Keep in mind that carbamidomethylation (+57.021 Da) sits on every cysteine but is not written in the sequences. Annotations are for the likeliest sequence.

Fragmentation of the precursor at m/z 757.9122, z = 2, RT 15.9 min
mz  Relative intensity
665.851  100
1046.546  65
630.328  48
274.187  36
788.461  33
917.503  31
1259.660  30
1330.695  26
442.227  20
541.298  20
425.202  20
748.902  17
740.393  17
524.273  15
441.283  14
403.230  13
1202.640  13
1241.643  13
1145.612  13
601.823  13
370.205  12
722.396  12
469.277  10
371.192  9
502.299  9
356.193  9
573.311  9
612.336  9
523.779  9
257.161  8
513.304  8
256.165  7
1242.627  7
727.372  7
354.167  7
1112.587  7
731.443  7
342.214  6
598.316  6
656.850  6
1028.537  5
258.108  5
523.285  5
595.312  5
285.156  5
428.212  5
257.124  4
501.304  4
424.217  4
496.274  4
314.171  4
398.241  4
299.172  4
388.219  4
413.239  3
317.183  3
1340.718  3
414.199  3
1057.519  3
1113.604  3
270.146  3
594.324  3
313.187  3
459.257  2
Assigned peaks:
- 256.17: b3
- 257.16: y2-NH3
- 274.19: y2
- 285.16: AGGV internal
- 299.17: LAGG internal
- 313.19: b4
- 342.21: a5
- 370.21: b5
- 403.23: y3
- 441.28: a6
- 459.26: y8²⁺
- 469.28: b6
- 502.30: y4
- 523.78: y9²⁺
- 573.31: y10²⁺
- 598.32: b7
- 601.82: y11²⁺
- 630.33: y12²⁺
- 656.85: y13-H2O²⁺
- 665.85: y13²⁺
- 722.40: y14²⁺
- 727.37: b8
- 731.44: y6
- 748.90: precursor-H2O²⁺
- 788.46: y7
- 917.50: y8
- 1028.54: y9-H2O
- 1046.55: y9
- 1112.59: b12
- 1145.61: y10
- 1202.64: y11
- 1241.64: b13
- 1242.63: y12-NH3
- 1259.66: y12
- 1330.70: y13
- 1340.72: b14
Peptide candidates: {"ALAGGVEEGTKVEVR": 0.99}
Formula: C64H111N19O23
Monoisotopic mass: 1513.8100 Da
Backbone bonds with an ion: 13 of 14
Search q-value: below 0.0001
From protein: Asparagine--tRNA ligase (asnS, Q1DA04)
Position in protein: 9-23
Species: Myxococcus xanthus
Precursor neutral mass: 1513.810 Da
Residues whose order the peaks leave open: T10-K11

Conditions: The origin of the sample is Myxococcus xanthus DK 1622. Digestion protease: trypsin. The instrument was Orbitrap Exploris 480, and the fragmentation method was HCD.